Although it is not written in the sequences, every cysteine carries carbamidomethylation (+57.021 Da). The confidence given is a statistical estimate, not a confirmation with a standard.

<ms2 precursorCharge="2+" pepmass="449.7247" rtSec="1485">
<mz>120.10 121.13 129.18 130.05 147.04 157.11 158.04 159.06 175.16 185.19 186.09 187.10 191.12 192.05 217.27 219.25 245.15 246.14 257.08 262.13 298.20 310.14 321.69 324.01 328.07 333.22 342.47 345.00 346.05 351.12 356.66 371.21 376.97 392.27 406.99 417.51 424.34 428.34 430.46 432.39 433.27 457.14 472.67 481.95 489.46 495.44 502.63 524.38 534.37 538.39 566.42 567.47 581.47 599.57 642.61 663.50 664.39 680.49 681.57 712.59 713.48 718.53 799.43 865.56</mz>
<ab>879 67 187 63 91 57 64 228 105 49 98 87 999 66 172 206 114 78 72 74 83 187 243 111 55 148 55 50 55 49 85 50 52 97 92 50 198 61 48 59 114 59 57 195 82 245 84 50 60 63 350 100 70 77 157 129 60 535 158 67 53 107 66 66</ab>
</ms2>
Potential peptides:
1. AFNAANYK (very high)
Chemical formula: C41H59N11O12 | Explained intensity: 49% | Residues whose order the peaks leave open: A1-F2, Y7-K8
Annotation:
immonium F	120.10
y1-H2O+	129.18
a2+	191.12
b2+	219.25
y2+	310.14
b3+	333.22
y3+	424.34
y4+	495.44
y5+	566.42
y5+ isotope	567.47
y6+	680.49
y6+ isotope	681.57

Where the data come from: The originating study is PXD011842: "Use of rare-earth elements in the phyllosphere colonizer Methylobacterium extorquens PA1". The sample derives from Methylorubrum extorquens PA1. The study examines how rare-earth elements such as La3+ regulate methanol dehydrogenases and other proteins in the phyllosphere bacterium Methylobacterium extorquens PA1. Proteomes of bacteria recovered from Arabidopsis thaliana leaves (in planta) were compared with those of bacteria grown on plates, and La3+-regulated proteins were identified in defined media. Experimental condition: strain: PA1; material: bacterial cells. The proteins were cleaved with trypsin. Instrument and fragmentation method: Orbitrap Fusion, HCD. Fragment tolerance: 0.5 m/z.